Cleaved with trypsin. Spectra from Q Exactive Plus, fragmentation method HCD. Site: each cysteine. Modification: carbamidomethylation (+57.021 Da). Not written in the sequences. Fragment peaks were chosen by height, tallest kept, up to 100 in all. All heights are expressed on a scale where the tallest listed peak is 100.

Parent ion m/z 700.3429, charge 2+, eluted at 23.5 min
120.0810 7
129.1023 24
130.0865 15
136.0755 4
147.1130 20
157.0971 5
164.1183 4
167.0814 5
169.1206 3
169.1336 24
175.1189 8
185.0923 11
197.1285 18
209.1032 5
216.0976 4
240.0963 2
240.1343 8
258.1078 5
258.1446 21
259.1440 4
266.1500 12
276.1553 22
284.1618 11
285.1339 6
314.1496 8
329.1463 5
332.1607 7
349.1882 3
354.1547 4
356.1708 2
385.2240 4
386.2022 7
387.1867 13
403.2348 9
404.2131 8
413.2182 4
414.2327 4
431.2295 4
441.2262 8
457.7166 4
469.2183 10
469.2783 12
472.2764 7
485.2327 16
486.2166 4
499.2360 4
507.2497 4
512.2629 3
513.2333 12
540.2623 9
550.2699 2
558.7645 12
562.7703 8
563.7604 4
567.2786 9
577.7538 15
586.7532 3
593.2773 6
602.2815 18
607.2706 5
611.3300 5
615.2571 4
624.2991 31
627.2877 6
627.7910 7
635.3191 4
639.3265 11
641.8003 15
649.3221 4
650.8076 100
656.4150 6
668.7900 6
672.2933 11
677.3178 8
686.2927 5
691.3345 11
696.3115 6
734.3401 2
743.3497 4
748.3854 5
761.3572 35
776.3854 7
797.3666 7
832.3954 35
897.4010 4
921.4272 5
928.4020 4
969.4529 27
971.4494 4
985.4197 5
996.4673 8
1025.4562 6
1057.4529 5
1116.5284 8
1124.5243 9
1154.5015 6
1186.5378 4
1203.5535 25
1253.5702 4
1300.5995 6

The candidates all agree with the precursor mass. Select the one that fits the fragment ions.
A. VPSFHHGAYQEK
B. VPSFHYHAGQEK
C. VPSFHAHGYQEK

Answer: C, VPSFHAHGYQEK.

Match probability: 99%
Peak identities: 147.1130: y1, 276.1553: y2, 404.2131: y3, 567.2786: y4, 624.2991: y5, 761.3572: y6, 832.3954: y7, 969.4529: y8, 485.2327: y8++, 1116.5284: y9, 558.7645: y9++, 1203.5535: y10, 602.2815: y10++, 1300.5995: y11, 650.8076: y11++, 197.1285: b2, 284.1618: b3, 431.2295: b4, 639.3265: b6, 776.3854: b7, 996.4673: b9, 1124.5243: b10, 562.7703: b10++, 1253.5702: b11, 627.2877: b11++, 129.1023: y1-H2O, 130.0865: y1-NH3, 258.1446: y2-H2O, 386.2022: y3-H2O, 387.1867: y3-NH3, 607.2706: y5-NH3, 743.3497: y6-H2O, 1186.5378: y10-NH3, 593.2773: y10-H2O++, 641.8003: y11-H2O++, 266.1500: b3-H2O, 413.2182: b4-H2O, 169.1336: a2, 403.2348: a4, 611.3300: a6, 748.3854: a7, 691.3345: prec-H2O++, 157.0971: internal PS-CO, 167.0814: internal PS-H2O, 185.0923: internal PS, 209.1032: internal HA, 240.0963: internal QE-H2O, 258.1078: internal QE, 285.1339: internal FH, 314.1496: internal PSF-H2O, 332.1607: internal PSF, 356.1708: internal FHA, 469.2183: internal PSFH, 677.3178: internal PSFHAH, 120.0810: F immonium, 136.0755: Y immonium, 627.7910: b11++ 13C